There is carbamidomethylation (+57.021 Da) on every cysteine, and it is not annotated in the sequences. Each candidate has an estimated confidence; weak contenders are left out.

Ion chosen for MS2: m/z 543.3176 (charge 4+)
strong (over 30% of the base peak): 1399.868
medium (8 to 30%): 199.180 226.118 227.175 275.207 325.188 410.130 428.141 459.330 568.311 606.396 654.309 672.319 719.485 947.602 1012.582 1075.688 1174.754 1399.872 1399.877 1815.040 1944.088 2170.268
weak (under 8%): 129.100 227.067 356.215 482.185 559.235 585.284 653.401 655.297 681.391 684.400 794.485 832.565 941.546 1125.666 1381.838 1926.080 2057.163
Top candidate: ILEDNSVPQVKDIIFAIKK
ID confidence: secure, 99%
Runners-up: none in contention
Monoisotopic mass: 2169.2409 Da | Error: +0.2 ppm | Cleavages seen: 15 of 18 | Species: Sus scrofa | Order taken from the database: D4-N5, P8-Q9, A16-I17
Assignments: 275.207 (y2); 459.330 (y4); 606.396 (y5); 719.485 (y6); 832.565 (y7); 947.602 (y8); 1075.688 (y9); 1174.754 (y10); 1399.868 (y12); 1815.040 (y16); 1944.088 (y17); 2057.163 (y18); 227.175 (b2); 356.215 (b3); 585.284 (b5); 672.319 (b6); 1012.582 (b18++); 129.100 (y1-H2O); 1381.838 (y12-H2O); 1926.080 (y17-H2O); 654.309 (b6-H2O); 655.297 (b6-NH3); 199.180 (a2); 226.118 (PQ internal); 325.188 (VPQ internal); 568.311 (PQVKD internal); 681.391 (PQVKDI internal)

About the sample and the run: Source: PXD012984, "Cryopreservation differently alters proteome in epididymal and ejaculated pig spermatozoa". The sample is from Sus scrofa domesticus. Sperm pellets extracted in urea/thiourea/CHAPS buffer, cleaned by 1D SDS-PAGE, in-gel trypsin digestion; nanoLC C18 180 min gradient on TripleTOF 5600, data-dependent acquisition for the spectral library and SWATH for quantification. Conditions of this sample: material: spermatozoa. Digested with trypsin. Instrument: TripleTOF 5600.